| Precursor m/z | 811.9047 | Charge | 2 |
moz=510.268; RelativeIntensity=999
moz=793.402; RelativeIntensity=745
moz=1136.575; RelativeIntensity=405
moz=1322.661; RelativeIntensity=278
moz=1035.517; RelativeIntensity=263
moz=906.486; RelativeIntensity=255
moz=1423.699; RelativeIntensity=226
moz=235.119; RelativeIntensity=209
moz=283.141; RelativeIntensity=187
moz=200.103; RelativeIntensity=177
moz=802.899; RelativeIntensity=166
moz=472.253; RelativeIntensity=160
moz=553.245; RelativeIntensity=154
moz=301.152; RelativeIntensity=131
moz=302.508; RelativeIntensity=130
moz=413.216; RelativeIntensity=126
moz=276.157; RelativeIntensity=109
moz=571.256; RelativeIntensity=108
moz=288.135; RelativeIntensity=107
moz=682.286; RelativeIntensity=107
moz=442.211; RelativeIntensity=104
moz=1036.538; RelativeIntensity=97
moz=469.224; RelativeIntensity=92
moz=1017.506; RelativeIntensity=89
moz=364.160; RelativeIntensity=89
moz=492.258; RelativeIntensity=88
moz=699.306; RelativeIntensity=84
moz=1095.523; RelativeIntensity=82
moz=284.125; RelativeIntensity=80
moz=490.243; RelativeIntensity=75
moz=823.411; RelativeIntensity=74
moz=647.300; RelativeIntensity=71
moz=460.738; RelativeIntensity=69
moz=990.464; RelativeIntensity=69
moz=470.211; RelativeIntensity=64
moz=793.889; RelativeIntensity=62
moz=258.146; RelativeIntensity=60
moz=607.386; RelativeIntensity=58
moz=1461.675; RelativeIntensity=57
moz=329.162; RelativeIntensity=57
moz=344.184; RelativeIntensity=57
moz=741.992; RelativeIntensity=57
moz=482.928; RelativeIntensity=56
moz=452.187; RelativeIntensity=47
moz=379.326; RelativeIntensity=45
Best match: QATWTELPWPHEK - high
Chemical formula: C76H107N19O21
Error: +3.7 ppm
Explained intensity: 72%
Cleavages seen: 8 of 12
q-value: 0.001
Observed mass: 1621.795 Da
Peptide ends: one end was not made by the enzyme
Explained peaks: 510.268 y4; 793.402 y6; 1136.575 y9; 1322.661 y10; 906.486 y7; 1423.699 y11; 235.119 internal PH; 283.141 b3-H2O; 200.103 b2; 802.899 p-H2O²⁺; 301.152 b3; 413.216 y3; 276.157 y2; 571.256 b5-NH3; 288.135 internal TW; 469.224 b4-H2O; 364.160 internal PHE; 492.258 y4-H2O; 699.306 b6-H2O; 1095.523 b9-H2O; 284.125 b3-NH3; 647.300 internal PWPHE; 258.146 y2-H2O; 344.184 internal TEL

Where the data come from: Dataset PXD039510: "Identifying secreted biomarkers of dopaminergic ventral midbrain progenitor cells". The sample analysed here came from Homo sapiens. Sample conditions: method: label-free LC-MS/MS, Q Exactive HF-X. Proteolysis was carried out with trypsin. Fragmentation was done with HCD.